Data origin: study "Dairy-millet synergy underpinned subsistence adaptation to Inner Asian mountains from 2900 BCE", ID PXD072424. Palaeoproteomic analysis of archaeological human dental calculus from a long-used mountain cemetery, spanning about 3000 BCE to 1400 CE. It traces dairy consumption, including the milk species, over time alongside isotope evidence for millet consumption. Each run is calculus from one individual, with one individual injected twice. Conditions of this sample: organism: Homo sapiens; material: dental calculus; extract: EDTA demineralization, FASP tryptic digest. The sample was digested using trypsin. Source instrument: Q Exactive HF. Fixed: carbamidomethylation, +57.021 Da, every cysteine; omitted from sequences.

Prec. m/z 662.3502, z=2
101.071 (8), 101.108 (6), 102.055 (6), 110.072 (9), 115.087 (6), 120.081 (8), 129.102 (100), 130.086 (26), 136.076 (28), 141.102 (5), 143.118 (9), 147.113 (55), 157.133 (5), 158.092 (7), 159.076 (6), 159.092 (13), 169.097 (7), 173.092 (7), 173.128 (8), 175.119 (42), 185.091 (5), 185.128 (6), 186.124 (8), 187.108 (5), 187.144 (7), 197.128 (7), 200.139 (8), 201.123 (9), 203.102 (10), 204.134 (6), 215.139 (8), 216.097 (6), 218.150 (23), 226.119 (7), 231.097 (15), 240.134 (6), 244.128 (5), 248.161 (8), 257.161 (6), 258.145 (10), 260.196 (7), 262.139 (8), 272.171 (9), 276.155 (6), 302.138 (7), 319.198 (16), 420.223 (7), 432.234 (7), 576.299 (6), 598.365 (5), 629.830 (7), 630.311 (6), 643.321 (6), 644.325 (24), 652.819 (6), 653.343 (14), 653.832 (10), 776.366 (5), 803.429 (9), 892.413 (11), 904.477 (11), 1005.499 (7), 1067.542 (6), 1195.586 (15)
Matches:
1. KGAYTGENALTAK, 0.99
Formula: C57H94N16O20; Precursor error: +2.1 ppm; Matched intensity: 53%; Cleavages seen: 9 of 12; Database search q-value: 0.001; Neutral mass: 1322.686 Da; Order not fixed by the main ion series: G6-A9
Peaks accounted for:
y1: 147.113
y2: 218.150
y3: 319.198
y8: 803.429
y9: 904.477
y10: 1067.542
y12: 1195.586
b2: 186.124
b3: 257.161
b4: 420.223
b9: 892.413
b10: 1005.499
y1-H2O: 129.102
y1-NH3: 130.086
y2-H2O: 200.139
y2-NH3: 201.123
b2-NH3: 169.097
b3-NH3: 240.134
a1: 101.108
prec-H2O^2: 653.343
prec-NH3^2: 653.832
Imm-E: 102.055
Imm-Y: 136.076